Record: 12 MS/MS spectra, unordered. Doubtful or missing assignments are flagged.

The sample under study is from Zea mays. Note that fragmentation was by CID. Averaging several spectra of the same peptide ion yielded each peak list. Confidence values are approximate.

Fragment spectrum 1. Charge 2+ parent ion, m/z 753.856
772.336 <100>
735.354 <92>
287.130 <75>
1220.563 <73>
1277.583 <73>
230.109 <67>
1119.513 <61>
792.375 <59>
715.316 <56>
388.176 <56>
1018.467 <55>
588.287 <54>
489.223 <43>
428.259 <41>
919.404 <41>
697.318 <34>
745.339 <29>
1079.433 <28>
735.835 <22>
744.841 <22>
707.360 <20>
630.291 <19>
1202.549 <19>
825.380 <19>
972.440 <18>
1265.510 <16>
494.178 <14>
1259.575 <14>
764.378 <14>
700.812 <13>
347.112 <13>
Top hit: KIWC[Carbamidomethyl]FGPETTGPN
Estimated confidence: very high, 99%
Molecular formula: C68H99N17O20S
Explained peaks:
  230.109 y2
  287.130 y3
  347.112 int(WC[Carbamidomethyl])
  388.176 y4
  428.259 b3
  489.223 y5
  494.178 int(WC[Carbamidomethyl]F)
  588.287 b4
  630.291 b11-H2O^2+
  707.360 a5
  715.316 y7
  735.354 b5
  744.841 precursor-H2O^2+
  745.339 precursor-NH3^2+
  764.378 a6
  772.336 y8
  792.375 b6
  919.404 y9
  1018.467 b8
  1079.433 y10
  1119.513 b9
  1202.549 b10-H2O
  1220.563 b10
  1259.575 b11-H2O
  1265.510 y11
  1277.583 b11

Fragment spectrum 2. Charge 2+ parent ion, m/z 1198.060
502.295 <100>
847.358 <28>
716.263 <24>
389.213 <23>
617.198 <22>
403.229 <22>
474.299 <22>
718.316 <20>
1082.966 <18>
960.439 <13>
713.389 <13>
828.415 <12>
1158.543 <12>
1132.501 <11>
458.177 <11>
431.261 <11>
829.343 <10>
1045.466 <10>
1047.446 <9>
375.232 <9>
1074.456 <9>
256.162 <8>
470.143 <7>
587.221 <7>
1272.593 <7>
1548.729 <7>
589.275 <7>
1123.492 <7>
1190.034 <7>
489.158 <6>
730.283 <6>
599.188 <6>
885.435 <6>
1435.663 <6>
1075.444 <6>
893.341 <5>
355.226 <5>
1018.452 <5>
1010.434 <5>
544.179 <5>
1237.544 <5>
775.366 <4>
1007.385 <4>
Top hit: IAAFVPNDGC[Carbamidomethyl]LNYIEENDEVL
Estimated confidence: very high, 99%
Molecular formula: C105H159N25O37S
Explained peaks:
  256.162 b3
  375.232 a4
  389.213 int(AAFV)
  403.229 b4
  458.177 int(NDEV)
  474.299 a5
  502.295 b5
  544.179 int(PNDGC[Carbamidomethyl])
  589.275 y5
  713.389 b7
  718.316 y6
  828.415 b8
  829.343 y7-H2O
  847.358 y7
  885.435 b9
  960.439 y8
  1045.466 b10
  1123.492 y9
  1158.543 b11
  1237.544 y10
  1272.593 b12
  1548.729 b14

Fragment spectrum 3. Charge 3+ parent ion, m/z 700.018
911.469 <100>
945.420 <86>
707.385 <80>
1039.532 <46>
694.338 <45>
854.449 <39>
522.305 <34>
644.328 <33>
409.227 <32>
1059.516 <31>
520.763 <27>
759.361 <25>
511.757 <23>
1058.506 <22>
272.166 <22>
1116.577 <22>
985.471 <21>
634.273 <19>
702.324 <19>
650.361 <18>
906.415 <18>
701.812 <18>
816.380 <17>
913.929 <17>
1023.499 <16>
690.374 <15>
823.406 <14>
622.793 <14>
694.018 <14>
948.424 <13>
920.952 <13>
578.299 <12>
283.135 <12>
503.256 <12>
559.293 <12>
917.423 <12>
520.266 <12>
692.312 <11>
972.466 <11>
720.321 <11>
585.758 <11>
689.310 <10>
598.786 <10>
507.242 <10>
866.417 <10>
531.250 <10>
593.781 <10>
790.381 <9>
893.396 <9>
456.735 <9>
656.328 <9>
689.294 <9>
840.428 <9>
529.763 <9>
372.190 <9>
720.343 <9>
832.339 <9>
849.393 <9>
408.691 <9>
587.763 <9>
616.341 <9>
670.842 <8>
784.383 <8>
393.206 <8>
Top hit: KEC[Carbamidomethyl]LIDGELQ[Deamidated]GFGQLHPR
Estimated confidence: very high, 99%
Molecular formula: C91H144N26O29S
Explained peaks:
  272.166 y2
  408.691 b7^2+
  409.227 y3
  503.256 a4
  520.763 y9^2+
  522.305 y4
  529.763 b9^2+
  531.250 b4
  585.758 b10-NH3^2+
  616.341 a5
  622.793 b11^2+
  644.328 b5
  650.361 y5
  690.374 y6-NH3
  694.018 precursor-H2O^3+
  694.338 precursor-NH3^3+
  707.385 y6
  759.361 b6
  784.383 y14^2+
  816.380 b7
  854.449 y7
  911.469 y8
  913.929 b16^2+
  917.423 a8
  920.952 y16^2+
  945.420 b8
  985.471 y17^2+
  1023.499 y9-NH3
  1058.506 b9

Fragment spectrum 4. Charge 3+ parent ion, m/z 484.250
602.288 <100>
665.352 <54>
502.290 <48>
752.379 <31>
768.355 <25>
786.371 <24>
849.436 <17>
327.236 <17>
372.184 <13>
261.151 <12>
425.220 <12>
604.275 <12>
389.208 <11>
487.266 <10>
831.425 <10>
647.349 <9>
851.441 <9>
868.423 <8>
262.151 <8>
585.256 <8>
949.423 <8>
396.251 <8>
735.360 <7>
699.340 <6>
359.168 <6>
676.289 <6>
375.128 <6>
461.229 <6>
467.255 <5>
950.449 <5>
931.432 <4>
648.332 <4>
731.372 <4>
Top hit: KVVC[Carbamidomethyl]DPSYLQNK
Estimated confidence: very high, 99%
Molecular formula: C63H103N17O20S
Explained peaks:
  261.151 y2
  327.236 b3
  359.168 int(VVC[Carbamidomethyl])
  372.184 y3-NH3
  375.128 int(VC[Carbamidomethyl]D)
  389.208 y3
  425.220 y7^2+
  461.229 int(PSYL)
  487.266 b4
  502.290 y4
  585.256 b5-NH3
  602.288 b5
  648.332 y5-NH3
  665.352 y5
  699.340 b6
  735.360 y6-NH3
  752.379 y6
  768.355 b7-H2O
  786.371 b7
  831.425 y7-H2O
  849.436 y7
  931.432 b8-H2O
  949.423 b8

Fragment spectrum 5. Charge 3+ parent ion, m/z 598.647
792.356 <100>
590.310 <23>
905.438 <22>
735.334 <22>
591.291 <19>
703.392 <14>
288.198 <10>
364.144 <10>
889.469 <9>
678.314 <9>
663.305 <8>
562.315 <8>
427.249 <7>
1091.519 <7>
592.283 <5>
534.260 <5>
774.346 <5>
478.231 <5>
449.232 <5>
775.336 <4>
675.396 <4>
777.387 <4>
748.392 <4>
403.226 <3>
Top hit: IIAEYIWIGGSGMDLR
Estimated confidence: very high, 99%
Molecular formula: C82H128N20O23S
Explained peaks:
  288.198 y2
  364.144 int(AEY)
  403.226 y3
  427.249 b4
  534.260 y4
  562.315 a5
  590.310 b5
  675.396 a6
  678.314 y6
  703.392 b6
  735.334 y7
  774.346 y8-H2O
  775.336 y8-NH3
  792.356 y8
  889.469 b7
  905.438 y9
  1091.519 y10

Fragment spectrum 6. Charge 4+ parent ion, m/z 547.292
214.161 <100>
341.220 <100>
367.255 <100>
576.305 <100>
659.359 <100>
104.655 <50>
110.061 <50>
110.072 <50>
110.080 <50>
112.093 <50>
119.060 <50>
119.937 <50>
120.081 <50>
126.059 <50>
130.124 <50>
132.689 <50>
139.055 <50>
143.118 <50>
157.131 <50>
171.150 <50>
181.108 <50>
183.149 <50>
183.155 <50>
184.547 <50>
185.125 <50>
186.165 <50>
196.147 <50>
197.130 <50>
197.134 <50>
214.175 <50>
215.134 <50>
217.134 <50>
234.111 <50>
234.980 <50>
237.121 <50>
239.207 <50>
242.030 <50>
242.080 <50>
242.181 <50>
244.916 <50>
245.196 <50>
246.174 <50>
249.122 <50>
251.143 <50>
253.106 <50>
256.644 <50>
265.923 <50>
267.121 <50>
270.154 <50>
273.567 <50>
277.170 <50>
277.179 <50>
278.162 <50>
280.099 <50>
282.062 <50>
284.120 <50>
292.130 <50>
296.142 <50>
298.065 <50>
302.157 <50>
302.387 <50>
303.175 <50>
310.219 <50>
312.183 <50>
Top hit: IPSAVGYQPTLATDLGGLQER
Estimated confidence: low, 60%
Could also be: something unlisted (low, 40%)
Explained peaks:
  183.149 a2
  659.359 y6

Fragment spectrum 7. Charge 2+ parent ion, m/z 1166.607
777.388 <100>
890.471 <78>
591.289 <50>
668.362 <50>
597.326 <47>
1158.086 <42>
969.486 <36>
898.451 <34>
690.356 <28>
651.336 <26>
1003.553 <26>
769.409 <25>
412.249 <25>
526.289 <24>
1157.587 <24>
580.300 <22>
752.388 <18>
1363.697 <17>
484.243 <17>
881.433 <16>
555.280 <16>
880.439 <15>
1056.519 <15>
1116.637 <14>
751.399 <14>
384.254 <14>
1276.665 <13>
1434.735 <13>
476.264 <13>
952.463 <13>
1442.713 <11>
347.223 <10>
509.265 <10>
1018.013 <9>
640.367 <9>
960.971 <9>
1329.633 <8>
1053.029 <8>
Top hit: INAINAATEASC[Carbamidomethyl]LILSVDETVK
Estimated confidence: very high, 99%
Molecular formula: C99H170N26O36S
Explained peaks:
  347.223 y3
  384.254 a4
  412.249 b4
  476.264 y4
  509.265 b5-NH3
  526.289 b5
  580.300 b6-NH3
  591.289 y5
  597.326 b6
  640.367 a7
  651.336 b7-NH3
  668.362 b7
  690.356 y6
  751.399 b8-H2O
  752.388 b8-NH3
  769.409 b8
  777.388 y7
  880.439 b9-H2O
  881.433 b9-NH3
  890.471 y8
  898.451 b9
  952.463 b10-NH3
  960.971 y18^2+
  969.486 b10
  1003.553 y9
  1053.029 y20^2+
  1056.519 b11
  1116.637 y10
  1157.587 precursor-H2O^2+
  1158.086 precursor-NH3^2+
  1276.665 y11
  1329.633 b13
  1363.697 y12
  1434.735 y13
  1442.713 b14

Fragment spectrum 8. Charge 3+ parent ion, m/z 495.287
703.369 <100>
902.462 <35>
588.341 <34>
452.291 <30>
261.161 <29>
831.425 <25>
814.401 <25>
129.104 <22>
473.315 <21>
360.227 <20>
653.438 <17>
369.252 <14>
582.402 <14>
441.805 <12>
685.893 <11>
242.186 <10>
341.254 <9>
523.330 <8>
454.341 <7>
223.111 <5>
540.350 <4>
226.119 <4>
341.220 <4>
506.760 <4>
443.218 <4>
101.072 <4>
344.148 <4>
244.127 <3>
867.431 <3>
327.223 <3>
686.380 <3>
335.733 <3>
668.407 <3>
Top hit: IKVLQAQDDLVNK
Estimated confidence: very high, 99%
Molecular formula: C65H114N18O21
Explained peaks:
  101.072 imm. Q
  129.104 y1-H2O
  242.186 b2
  244.127 y2-NH3
  261.161 y2
  327.223 b6^2+
  341.220 int(VLQ)
  341.254 b3
  344.148 int(DDL)
  360.227 y3
  443.218 y8-NH3^2+
  454.341 b4
  473.315 y4
  506.760 y9-H2O^2+
  582.402 b5
  588.341 y5
  653.438 b6
  685.893 y12^2+
  703.369 y6
  814.401 y7-NH3
  831.425 y7
  902.462 y8

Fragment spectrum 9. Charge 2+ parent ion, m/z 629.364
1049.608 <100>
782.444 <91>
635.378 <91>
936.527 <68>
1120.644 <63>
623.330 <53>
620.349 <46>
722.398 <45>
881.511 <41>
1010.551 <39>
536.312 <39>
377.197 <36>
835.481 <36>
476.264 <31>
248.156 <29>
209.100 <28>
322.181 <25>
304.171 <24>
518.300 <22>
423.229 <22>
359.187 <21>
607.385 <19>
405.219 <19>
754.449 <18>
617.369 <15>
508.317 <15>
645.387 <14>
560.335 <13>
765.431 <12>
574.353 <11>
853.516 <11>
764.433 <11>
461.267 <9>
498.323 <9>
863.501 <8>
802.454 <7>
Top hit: HALTLVFVETK
Estimated confidence: very high, 99%
Molecular formula: C59H96N14O16
Explained peaks:
  209.100 b2
  248.156 y2
  304.171 b3-H2O
  322.181 b3
  359.187 y3-H2O
  377.197 y3
  405.219 b4-H2O
  423.229 b4
  461.267 int(TLVF)
  476.264 y4
  508.317 a5
  518.300 b5-H2O
  536.312 b5
  607.385 a6
  617.369 b6-H2O
  620.349 precursor-H2O^2+
  623.330 y5
  635.378 b6
  722.398 y6
  754.449 a7
  764.433 b7-H2O
  782.444 b7
  835.481 y7
  853.516 a8
  863.501 b8-H2O
  881.511 b8
  936.527 y8
  1010.551 b9
  1049.608 y9
  1120.644 y10

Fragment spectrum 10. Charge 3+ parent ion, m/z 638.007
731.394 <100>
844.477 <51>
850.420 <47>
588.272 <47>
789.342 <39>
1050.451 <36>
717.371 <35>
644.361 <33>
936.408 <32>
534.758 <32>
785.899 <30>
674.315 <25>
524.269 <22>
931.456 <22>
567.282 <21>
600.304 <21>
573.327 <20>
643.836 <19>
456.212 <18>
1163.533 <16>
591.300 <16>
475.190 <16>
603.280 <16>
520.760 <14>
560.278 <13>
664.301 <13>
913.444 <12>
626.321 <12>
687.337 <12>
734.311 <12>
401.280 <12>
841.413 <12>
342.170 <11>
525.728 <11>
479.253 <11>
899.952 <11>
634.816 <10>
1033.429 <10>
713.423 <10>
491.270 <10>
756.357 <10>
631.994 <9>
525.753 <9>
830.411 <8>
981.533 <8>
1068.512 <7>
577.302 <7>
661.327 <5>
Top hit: IVEHFGFTHLSAGDLLR
Estimated confidence: very high, 99%
Molecular formula: C88H134N24O24
Explained peaks:
  401.280 y3
  479.253 b4
  491.270 y9^2+
  524.269 y14^3+
  525.753 b9-H2O^2+
  534.758 b9^2+
  567.282 y15^3+
  573.327 y5
  591.300 b10^2+
  600.304 y16^3+
  626.321 b5
  631.994 precursor-H2O^3+
  634.816 b11^2+
  643.836 y12^2+
  644.361 y6
  661.327 b12-H2O^2+
  717.371 y13^2+
  731.394 y7
  756.357 b14^2+
  785.899 y14^2+
  830.411 b7
  841.413 y15-H2O^2+
  844.477 y8
  850.420 y15^2+
  899.952 y16^2+
  913.444 b8-H2O
  931.456 b8
  981.533 y9
  1068.512 b9

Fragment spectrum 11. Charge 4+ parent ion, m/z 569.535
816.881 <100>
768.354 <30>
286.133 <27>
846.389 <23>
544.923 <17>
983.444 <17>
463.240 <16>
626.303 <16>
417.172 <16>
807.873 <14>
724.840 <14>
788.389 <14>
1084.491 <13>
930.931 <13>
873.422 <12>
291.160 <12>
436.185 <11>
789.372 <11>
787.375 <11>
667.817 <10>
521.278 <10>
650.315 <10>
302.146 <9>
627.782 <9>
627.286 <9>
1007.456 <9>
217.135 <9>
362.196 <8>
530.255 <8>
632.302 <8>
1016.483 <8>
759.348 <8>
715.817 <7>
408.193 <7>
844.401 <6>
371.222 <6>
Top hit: IMGLDLPSGGHLTHGYYTASGK
Estimated confidence: very high, 99%
Molecular formula: C101H155N27O31S
Explained peaks:
  217.135 a2
  286.133 int(GLD)
  291.160 y3
  302.146 b3
  362.196 y4
  417.172 int(MGLD)
  436.185 int(PSGGH)
  463.240 y5
  530.255 b5
  544.923 y16^3+
  626.303 y6
  667.817 y12^2+
  724.840 y14^2+
  759.348 y15-H2O^2+
  768.354 y15^2+
  789.372 y7
  807.873 y16-H2O^2+
  816.881 y16^2+
  846.389 y8
  873.422 y17^2+
  930.931 y18^2+
  983.444 y9
  1084.491 y10

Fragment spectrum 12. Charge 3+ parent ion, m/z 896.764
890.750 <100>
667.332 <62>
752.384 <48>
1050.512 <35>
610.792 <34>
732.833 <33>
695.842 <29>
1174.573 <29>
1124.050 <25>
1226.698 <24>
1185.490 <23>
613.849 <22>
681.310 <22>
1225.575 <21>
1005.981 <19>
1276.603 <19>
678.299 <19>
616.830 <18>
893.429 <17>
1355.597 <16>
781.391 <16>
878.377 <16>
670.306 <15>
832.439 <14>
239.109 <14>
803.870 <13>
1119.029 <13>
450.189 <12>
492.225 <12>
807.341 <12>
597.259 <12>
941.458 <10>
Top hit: HTDVLDSITTHLGIGSYAEWSEEK
Estimated confidence: high, 90%
Molecular formula: C118H178N30O42
Explained peaks:
  239.109 b2
  492.225 y4
  610.792 b11^2+
  667.332 b12^2+
  678.299 y5
  681.310 b6
  695.842 b13^2+
  752.384 b14^2+
  807.341 y6
  878.377 y7
  890.750 precursor-H2O^3+
  941.458 b18^2+
  1005.981 b19^2+
  1185.490 y10
  1225.575 y22^2+
  1355.597 y12